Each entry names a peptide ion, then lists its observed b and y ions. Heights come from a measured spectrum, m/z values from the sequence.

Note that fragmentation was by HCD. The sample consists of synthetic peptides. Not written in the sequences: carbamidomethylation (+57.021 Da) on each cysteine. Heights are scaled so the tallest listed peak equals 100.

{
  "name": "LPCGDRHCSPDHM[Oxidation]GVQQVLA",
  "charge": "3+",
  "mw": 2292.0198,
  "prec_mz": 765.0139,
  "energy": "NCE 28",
  "peakList": [[996.414,100,"b_8"],[996.417,100,"b_17 2+"],[932.388,60,"b_16 2+"],[203.139,39,"y_2"],[1045.951,36,"b_18 2+"],[868.359,32,"b_15 2+"],[716.796,10,"b_12 2+"],[790.314,9,"b_13 2+"],[1295.526,8,"b_11"],[818.824,8,"b_14 2+"],[211.144,7,"b_2"],[543.223,6,"b_5"],[542.227,6,"b_9 2+"],[648.266,6,"b_11 2+"],[498.711,4,"b_8 2+"],[371.175,3,"b_3"],[1102.493,3,"b_19 2+"],[302.207,2,"y_3"],[1432.584,2,"b_12"]]
}

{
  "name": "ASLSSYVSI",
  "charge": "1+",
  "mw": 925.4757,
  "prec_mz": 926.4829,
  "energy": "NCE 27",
  "peakList": [[609.288,100,"b_6"],[708.356,82,"b_7"],[359.193,52,"b_4"],[219.134,42,"y_2"],[446.225,32,"b_5"],[795.388,30,"b_8"],[318.202,22,"y_3"],[481.266,22,"y_4"],[272.160,20,"b_3"],[568.298,11,"y_5"],[655.330,9,"y_6"],[159.076,9,"b_2"],[768.414,7,"y_7"]]
}

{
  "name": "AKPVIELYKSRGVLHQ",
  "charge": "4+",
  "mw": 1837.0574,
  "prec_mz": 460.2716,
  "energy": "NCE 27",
  "peakList": [[546.982,100,"y_14 3+"],[721.909,29,"y_12 2+"],[665.367,11,"y_11 2+"],[200.139,11,"b_2"],[771.444,7,"y_13 2+"],[600.846,6,"y_10 2+"],[544.304,5,"y_9 2+"],[147.076,3,"y_1"],[481.609,3,"y_12 3+"],[514.631,2,"y_13 3+"],[462.772,2,"y_8 2+"],[284.135,2,"y_2"],[398.725,1,"y_7 2+"],[400.900,1,"y_10 3+"],[589.681,1,"y_15 3+"],[397.219,1,"y_3"],[363.205,1,"y_9 3+"],[638.387,1,"b_6"],[396.261,1,"b_4"],[796.442,1,"y_7"],[443.914,1,"y_11 3+"],[564.670,1,"b_15 3+"],[509.345,1,"b_5"]]
}

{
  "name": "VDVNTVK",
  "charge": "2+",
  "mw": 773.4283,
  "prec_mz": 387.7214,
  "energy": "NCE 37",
  "peakList": [[147.113,100,"y_1"],[215.103,61,"b_2"],[461.272,39,"y_4"],[675.367,37,"y_6"],[347.229,32,"y_3"],[246.181,27,"y_2"],[560.340,22,"y_5"]]
}

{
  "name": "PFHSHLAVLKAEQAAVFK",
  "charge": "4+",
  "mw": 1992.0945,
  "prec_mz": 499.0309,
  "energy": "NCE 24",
  "peakList": [[583.665,100,"y_16 3+"],[637.877,76,"y_12 2+"],[360.185,62,"b_6 2+"],[632.688,54,"y_17 3+"],[602.358,39,"y_11 2+"],[303.643,30,"b_5 2+"],[395.703,27,"b_7 2+"],[606.278,25,"b_5"],[147.113,19,"y_1"],[694.419,19,"y_13 2+"],[552.824,19,"y_10 2+"],[245.128,18,"b_2"],[534.291,15,"b_15 3+"],[510.612,15,"b_14 3+"],[800.933,14,"b_15 2+"],[496.282,14,"y_9 2+"],[463.282,14,"y_13 3+"],[537.979,12,"y_15 3+"],[294.181,12,"y_2"],[850.468,11,"b_16 2+"],[535.324,10,"y_5"],[445.238,10,"b_8 2+"],[444.247,10,"b_12 3+"],[663.382,6,"y_6"],[501.780,6,"b_9 2+"],[464.287,6,"y_4"],[567.314,5,"b_16 3+"],[432.235,5,"y_8 2+"],[486.933,5,"b_13 3+"],[863.462,5,"y_8"],[396.716,5,"y_7 2+"],[469.219,5,"b_4"],[806.464,4,"y_15 2+"],[792.425,4,"y_7"],[508.968,3,"y_14 3+"],[382.187,3,"b_3"],[765.415,3,"b_14 2+"],[393.250,3,"y_3"],[268.166,2,"y_5 2+"],[197.128,2,"y_3 2+"],[235.113,2,"b_4 2+"]]
}

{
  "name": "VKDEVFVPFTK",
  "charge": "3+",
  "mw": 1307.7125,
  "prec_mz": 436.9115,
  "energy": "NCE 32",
  "peakList": [[492.282,100,"y_4"],[248.160,49,"y_2"],[246.644,33,"y_4 2+"],[395.229,24,"y_3"],[718.377,22,"b_6"],[571.309,16,"b_5"],[472.240,14,"b_4"],[147.113,10,"y_1"],[591.350,10,"y_5"],[343.198,5,"b_3"],[228.171,4,"b_2"],[738.419,4,"y_6"],[286.158,1,"b_5 2+"],[817.445,1,"b_7"],[359.692,1,"b_6 2+"],[296.179,1,"y_5 2+"],[236.624,1,"b_4 2+"],[605.329,1,"y_10 2+"]]
}

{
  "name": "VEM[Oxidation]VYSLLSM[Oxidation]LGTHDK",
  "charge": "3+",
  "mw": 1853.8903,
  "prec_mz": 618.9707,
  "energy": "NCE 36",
  "peakList": [[670.352,100,"y_6"],[904.419,99,"y_8"],[557.268,96,"y_5"],[229.118,87,"b_2"],[147.113,81,"y_1"],[376.154,66,"b_3"],[399.199,36,"y_3"],[262.140,35,"y_2"],[817.387,28,"y_7"],[1217.620,27,"y_11"],[1017.503,24,"y_9"]]
}

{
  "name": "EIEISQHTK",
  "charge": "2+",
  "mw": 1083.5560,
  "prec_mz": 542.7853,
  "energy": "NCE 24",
  "peakList": [[600.310,100,"y_5"],[842.437,80,"y_7"],[243.134,48,"b_2"],[713.394,46,"y_6"],[421.722,38,"y_7 2+"],[372.177,32,"b_3"],[248.160,17,"y_2"],[478.264,16,"y_8 2+"],[385.219,13,"y_3"],[357.201,13,"y_6 2+"],[513.278,12,"y_4"],[147.113,9,"y_1"],[485.261,5,"b_4"],[837.410,4,"b_7"],[938.458,3,"b_8"],[572.293,2,"b_5"],[300.659,1,"y_5 2+"],[955.521,1,"y_8"],[700.351,1,"b_6"]]
}

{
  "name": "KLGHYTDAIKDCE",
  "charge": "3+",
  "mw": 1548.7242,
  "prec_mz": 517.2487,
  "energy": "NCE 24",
  "peakList": [[148.060,100,"y_1"],[711.322,10,"y_12 2+"],[350.692,7,"b_6 2+"],[300.169,7,"b_5 2+"],[850.361,7,"y_7"],[664.297,6,"y_5"],[443.725,6,"b_8 2+"],[436.267,6,"b_4"],[408.206,6,"b_7 2+"],[735.334,4,"y_6"],[621.828,4,"b_11 2+"],[951.409,3,"y_8"],[654.780,2,"y_11 2+"],[500.267,2,"b_9 2+"],[886.442,2,"b_8"],[308.091,2,"y_2"],[557.740,1,"y_9 2+"],[332.652,1,"y_5 2+"]]
}

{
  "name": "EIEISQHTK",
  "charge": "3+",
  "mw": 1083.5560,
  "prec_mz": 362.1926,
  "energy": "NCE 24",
  "peakList": [[300.659,100,"y_5 2+"],[600.310,88,"y_5"],[357.201,36,"y_6 2+"],[385.219,26,"y_3"],[248.160,22,"y_2"],[421.722,18,"y_7 2+"],[243.134,11,"b_2"],[513.278,11,"y_4"],[147.113,9,"y_1"],[713.394,5,"y_6"],[257.143,3,"y_4 2+"],[842.437,1,"y_7"],[478.264,1,"y_8 2+"],[193.113,1,"y_3 2+"],[372.177,1,"b_3"]]
}